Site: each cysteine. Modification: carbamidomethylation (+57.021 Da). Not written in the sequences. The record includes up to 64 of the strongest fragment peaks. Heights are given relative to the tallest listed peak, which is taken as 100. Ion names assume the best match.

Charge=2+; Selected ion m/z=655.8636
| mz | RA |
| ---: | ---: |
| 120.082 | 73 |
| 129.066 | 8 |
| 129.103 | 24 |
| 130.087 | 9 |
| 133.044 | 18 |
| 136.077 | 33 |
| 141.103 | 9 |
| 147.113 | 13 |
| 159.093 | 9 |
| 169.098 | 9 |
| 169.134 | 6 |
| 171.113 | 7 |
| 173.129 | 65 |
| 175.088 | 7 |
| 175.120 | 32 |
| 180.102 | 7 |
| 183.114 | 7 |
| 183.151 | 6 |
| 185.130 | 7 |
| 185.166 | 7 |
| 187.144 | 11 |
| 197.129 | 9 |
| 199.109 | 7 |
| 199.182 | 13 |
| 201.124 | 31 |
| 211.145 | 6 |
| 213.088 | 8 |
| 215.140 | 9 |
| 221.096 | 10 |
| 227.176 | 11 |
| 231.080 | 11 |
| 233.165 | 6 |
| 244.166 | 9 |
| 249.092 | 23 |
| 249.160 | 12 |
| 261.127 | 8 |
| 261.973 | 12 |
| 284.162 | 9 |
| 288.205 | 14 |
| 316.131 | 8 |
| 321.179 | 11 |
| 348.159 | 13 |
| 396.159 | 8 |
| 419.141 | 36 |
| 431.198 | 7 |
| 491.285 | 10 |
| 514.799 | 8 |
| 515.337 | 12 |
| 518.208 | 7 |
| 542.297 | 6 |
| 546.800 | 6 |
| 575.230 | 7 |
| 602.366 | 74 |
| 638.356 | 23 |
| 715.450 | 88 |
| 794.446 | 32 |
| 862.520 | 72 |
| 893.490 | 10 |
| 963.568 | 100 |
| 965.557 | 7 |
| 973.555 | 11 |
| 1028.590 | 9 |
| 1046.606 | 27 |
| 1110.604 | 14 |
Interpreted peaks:
* 963.568 = y8
* 715.450 = y6
* 602.366 = y5
* 120.082 = immonium F
* 862.520 = y7
* 173.129 = a2
* 175.120 = y1
* 201.124 = b2
* 1046.606 = y9-CH4SO
* 249.092 = int M[+15.9949]T
* 288.205 = y2
* 1110.604 = y9
* 199.182 = int IL-CO
* 348.159 = b3
* 515.337 = y4
* 231.080 = int M[+15.9949]T-H2O
* 227.176 = int IL
* 221.096 = int M[+15.9949]T-CO
* 284.162 = b3-CH4SO
* 396.159 = int M[+15.9949]TF
* 261.127 = int LM[+15.9949]
* 431.198 = b4-H2O
* 183.114 = b2-H2O
* 546.800 = y9-H2O^2
Shortlist:
1. SLM[+15.9949]TFLSNILR | 99%
Elemental formula: C58H99N15O17S
Precursor mass error: +4.8 ppm
Cleavages seen: 8 of 10
Protein: Coatomer subunit gamma (At4g34450, Q0WW26)
Organism: Arabidopsis thaliana
Stretches of unproven order: S1-L2, N8-I9

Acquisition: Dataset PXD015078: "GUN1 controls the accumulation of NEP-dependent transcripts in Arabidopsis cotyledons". Species of origin: Arabidopsis thaliana. Conditions of this sample: strain: Col-0; genotype: wild type; material: seedlings (cotyledons); treatment: lincomycin; time: 6 days after sowing; extract: soluble protein fraction. The proteins had been digested by trypsin. Source instrument: Q Exactive.